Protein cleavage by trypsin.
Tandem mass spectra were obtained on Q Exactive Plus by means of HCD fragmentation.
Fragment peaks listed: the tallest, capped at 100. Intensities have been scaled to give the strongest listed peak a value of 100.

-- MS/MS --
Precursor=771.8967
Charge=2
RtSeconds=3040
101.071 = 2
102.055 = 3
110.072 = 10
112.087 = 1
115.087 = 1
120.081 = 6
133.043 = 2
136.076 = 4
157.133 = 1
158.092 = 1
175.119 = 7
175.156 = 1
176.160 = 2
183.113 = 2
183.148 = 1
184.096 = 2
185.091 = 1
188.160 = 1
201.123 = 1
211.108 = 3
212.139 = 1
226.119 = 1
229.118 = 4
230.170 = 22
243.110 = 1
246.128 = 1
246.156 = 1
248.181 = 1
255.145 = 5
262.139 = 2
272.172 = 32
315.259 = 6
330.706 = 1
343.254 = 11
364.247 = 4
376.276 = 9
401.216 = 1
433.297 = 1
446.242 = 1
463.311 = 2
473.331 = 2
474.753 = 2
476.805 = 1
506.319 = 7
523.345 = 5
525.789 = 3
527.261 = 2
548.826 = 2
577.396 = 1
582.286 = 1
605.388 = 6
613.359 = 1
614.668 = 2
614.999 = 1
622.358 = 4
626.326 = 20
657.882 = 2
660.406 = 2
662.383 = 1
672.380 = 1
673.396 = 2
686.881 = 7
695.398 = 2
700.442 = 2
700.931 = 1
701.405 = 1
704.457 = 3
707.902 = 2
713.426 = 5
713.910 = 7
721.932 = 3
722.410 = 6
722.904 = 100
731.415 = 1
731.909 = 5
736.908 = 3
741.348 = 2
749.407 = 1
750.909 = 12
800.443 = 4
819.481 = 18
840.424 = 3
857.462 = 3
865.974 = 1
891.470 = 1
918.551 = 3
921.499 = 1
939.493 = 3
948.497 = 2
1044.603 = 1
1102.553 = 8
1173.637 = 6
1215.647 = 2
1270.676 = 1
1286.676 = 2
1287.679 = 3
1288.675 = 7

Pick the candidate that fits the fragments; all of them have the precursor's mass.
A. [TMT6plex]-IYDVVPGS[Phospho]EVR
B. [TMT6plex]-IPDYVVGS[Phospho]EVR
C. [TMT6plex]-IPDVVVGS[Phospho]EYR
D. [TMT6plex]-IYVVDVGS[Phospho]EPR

D fits best. Series b and y, matched ions: 4 for A, 2 for B, 2 for C and 9 for D.

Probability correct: 0.90
Marked peaks:
m/z 102.055: imm. E
m/z 112.087: imm. R-17
m/z 136.076: imm. Y
m/z 158.092: y1-17
m/z 175.119: y1
m/z 230.170: tag ion
m/z 255.145: y2-17
m/z 272.172: y2
m/z 315.259: a1
m/z 343.254: b1
m/z 401.216: y3
m/z 506.319: b2
m/z 527.261: y5-98
m/z 577.396: a3
m/z 605.388: b3
m/z 626.326: y6-98
m/z 704.457: b4
m/z 722.904: parent-98(2+)
m/z 741.348: y7-98
m/z 819.481: b5
m/z 840.424: y8-98
m/z 918.551: b6
m/z 939.493: y9-98
m/z 1044.603: b8-98
m/z 1102.553: y10-98
m/z 1173.637: b9-98